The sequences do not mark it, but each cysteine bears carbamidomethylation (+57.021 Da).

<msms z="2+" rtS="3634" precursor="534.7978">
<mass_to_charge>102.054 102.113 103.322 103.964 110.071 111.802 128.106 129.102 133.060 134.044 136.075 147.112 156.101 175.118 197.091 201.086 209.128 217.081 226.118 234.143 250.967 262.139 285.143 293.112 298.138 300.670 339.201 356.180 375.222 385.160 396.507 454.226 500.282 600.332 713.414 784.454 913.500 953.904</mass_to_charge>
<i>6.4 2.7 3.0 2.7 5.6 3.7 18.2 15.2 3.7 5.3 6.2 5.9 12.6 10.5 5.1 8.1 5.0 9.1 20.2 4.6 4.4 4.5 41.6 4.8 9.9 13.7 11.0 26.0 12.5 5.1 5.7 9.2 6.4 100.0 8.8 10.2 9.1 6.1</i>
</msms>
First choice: [+42.0106]-IEAIPQIDK
Match confidence: probable, 90%
Runners-up: -
PTMs: acetylation on the N-terminus
Mass error: -4.9 ppm
Share of listed intensity explained: 75%
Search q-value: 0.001
Observed mass: 1067.581 Da
Matched peaks:
ion	m/z
y1	147.112
y2	262.139
y3	375.222
y5	600.332
y5++	300.670
y6	713.414
y7	784.454
y8	913.500
b1	156.101
b2	285.143
b3	356.180
y1-H2O	129.102
a1	128.106
int(EA)	201.086
int(PQ)	226.118
int(IPQ)	339.201
int(PQID)	454.226
imm(E)	102.054

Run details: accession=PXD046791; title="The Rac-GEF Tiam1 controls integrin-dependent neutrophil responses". The sample comes from Mus musculus. Experimental condition: material: neutrophils; treatment: fMLP; bait GST-Rac1-G15A; extract: GST-Rac1-G15A pull-down, high-pH reversed-phase fractions. Enzyme: trypsin. Spectra were recorded on Orbitrap Fusion Lumos using HCD fragmentation.